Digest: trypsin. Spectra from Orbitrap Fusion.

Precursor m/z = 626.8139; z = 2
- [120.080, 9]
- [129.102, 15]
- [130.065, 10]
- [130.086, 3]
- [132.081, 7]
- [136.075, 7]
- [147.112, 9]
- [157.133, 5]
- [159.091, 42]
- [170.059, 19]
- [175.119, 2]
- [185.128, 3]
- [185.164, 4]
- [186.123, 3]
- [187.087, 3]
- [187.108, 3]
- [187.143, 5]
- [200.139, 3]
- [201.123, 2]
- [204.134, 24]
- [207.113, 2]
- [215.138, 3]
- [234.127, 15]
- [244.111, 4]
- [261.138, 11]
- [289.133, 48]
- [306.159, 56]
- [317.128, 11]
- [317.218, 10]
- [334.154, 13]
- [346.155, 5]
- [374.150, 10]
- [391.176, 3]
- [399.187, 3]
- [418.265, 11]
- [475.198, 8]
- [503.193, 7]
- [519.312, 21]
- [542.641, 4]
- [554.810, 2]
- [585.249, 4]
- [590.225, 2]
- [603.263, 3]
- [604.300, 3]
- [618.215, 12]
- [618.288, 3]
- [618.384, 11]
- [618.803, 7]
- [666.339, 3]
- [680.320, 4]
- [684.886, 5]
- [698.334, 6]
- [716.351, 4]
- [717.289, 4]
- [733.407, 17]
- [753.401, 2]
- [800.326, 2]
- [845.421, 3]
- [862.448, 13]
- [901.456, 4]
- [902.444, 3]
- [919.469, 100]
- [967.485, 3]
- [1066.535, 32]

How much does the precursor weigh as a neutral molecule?
Result 1251.613 Da; calc: (m/z − 1.00728) × 2.

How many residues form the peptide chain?
11 residues.

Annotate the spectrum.
| m/z | ion |
|---|---|
| 147.11 | y1 +K |
| 204.13 | y2 +G |
| 317.22 | y3 +I |
| 418.27 | y4 +T |
| 519.31 | y5 +T |
| 618.38 | y6 +V |
| 733.41 | y7 +D |
| 862.45 | y8 +E |
| 919.47 | y9 +G |
| 1066.54 | y10 +F |
| 334.15 | b2 +WF |
| 391.18 | b3 +G |
| 129.10 | y1-H2O |
| 130.09 | y1-NH3 |
| 186.12 | y2-H2O |
| 187.11 | y2-NH3 |
| 845.42 | y8-NH3 |
| 901.46 | y9-H2O |
| 902.44 | y9-NH3 |
| 306.16 | a2 |
| 187.14 | internal TI-CO |
| 201.12 | internal VT |
| 215.14 | internal TI |
| 120.08 | immonium F |
| 159.09 | immonium W |

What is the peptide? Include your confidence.
WFGEDVTTIGK
Estimated confidence: very strong
Also possible: -

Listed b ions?
b2 and b3.

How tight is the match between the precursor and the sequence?
Error in ppm: -0.2 (calculated m/z 626.8141).